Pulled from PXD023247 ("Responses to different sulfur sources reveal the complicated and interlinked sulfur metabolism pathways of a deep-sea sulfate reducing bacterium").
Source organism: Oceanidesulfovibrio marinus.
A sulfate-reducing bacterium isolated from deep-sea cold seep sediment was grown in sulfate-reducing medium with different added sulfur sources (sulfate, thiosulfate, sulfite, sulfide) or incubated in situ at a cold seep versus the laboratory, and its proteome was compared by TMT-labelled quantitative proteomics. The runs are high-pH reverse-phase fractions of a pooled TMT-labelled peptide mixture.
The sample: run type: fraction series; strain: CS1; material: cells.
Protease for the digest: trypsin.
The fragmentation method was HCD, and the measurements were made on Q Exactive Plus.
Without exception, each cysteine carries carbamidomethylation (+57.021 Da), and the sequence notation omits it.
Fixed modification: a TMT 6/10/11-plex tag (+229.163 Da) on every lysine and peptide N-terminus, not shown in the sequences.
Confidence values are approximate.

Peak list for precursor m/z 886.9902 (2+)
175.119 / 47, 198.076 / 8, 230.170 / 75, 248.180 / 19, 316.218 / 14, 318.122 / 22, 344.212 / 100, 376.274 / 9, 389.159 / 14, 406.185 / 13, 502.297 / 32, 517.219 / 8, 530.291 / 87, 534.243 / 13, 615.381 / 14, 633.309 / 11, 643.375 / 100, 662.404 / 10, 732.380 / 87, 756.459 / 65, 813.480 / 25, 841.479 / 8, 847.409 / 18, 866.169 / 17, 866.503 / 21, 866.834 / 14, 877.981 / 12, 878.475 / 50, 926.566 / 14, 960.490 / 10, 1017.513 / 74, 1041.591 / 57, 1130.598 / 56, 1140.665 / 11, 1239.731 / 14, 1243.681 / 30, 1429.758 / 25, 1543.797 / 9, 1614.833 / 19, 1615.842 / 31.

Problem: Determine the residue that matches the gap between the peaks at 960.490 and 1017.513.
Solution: A residue mass of 57.021, that of glycine (G), matches the observed gap of 57.023.

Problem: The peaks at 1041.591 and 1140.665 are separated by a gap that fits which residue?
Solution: The spacing comes out at 99.074. That corresponds to valine (V), residue mass 99.068.

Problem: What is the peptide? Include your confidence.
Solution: NWLLGLDVVQACR
Reliability: 99%
Competing matches: none found

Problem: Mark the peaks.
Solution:
y1 175.12
cleaved tag 230.17
a1 316.22
y2-NH3 318.12
b1 344.21
y3-NH3 389.16
y3 406.19
a2 502.30
y4-NH3 517.22
b2 530.29
y4 534.24
a3 615.38
y5 633.31
b3 643.38
y6 732.38
b4 756.46
b5 813.48
y7 847.41
precursor-H2O 2+ 877.98
precursor-NH3 2+ 878.48
b6 926.57
y8 960.49
y9 1017.51
b7 1041.59
y10 1130.60
b8 1140.67
b9 1239.73
y11 1243.68
y12 1429.76

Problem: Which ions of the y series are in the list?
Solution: y1, y3, y4, y5, y6, y7, y8, y9, y10, y11 and y12.

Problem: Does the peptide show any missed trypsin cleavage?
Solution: None were missed.

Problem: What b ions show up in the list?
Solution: b1, b2, b3, b4, b5, b6, b7, b8 and b9.

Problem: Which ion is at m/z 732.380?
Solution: At m/z 732.380: y6, corresponding to the last 6 residues (VVQACR), charge 1+.